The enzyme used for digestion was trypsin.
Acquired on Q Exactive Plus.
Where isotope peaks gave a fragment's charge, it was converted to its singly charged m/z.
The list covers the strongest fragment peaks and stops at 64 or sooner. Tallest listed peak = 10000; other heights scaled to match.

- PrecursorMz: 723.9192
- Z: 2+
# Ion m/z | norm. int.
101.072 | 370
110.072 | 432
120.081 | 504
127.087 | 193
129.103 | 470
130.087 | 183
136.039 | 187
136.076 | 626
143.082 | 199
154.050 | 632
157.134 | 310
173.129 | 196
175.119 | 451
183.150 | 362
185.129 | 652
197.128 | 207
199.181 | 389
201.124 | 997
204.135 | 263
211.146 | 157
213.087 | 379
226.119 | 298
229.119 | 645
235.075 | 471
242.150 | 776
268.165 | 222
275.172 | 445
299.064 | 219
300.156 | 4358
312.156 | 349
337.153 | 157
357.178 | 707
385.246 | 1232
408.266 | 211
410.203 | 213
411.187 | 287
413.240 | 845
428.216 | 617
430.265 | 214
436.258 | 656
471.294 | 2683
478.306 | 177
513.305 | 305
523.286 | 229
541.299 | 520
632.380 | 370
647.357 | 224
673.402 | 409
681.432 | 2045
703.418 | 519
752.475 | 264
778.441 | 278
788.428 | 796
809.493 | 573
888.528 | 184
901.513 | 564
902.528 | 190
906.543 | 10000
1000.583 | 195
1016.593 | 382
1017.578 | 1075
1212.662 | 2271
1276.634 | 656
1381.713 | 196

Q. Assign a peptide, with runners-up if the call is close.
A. LADLQPGAPLPVAGK
Reliability: 0.99

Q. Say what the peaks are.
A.
- 101.072: Q immonium
- 129.103: y1-H2O
- 130.087: y1-NH3
- 157.134: a2
- 183.150: int PL-CO
- 185.129: b2
- 197.128: int PV
- 201.124: int DL-CO
- 204.135: y2
- 211.146: int PL
- 226.119: int QP
- 229.119: int DL
- 242.150: int LQ
- 268.165: int PVA
- 275.172: y3
- 300.156: b3
- 357.178: int DLQ
- 385.246: a4
- 413.240: b4
- 428.216: int ADLQ
- 436.258: int PGAPL
- 471.294: y5
- 478.306: int PLPVA
- 513.305: a5
- 523.286: b5-H2O
- 541.299: b5
- 681.432: y7
- 752.475: y8
- 809.493: y9
- 906.543: y10
- 1017.578: y11-NH3

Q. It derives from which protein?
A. Molybdopterin molybdenumtransferase (moeA, A0A7H8UME3), residues 65 to 79.

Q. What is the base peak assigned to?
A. At m/z 906.543 the ion is y10, which denotes the last 10 residues (PGAPLPVAGK), charge 1+.

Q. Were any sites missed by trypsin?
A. Zero.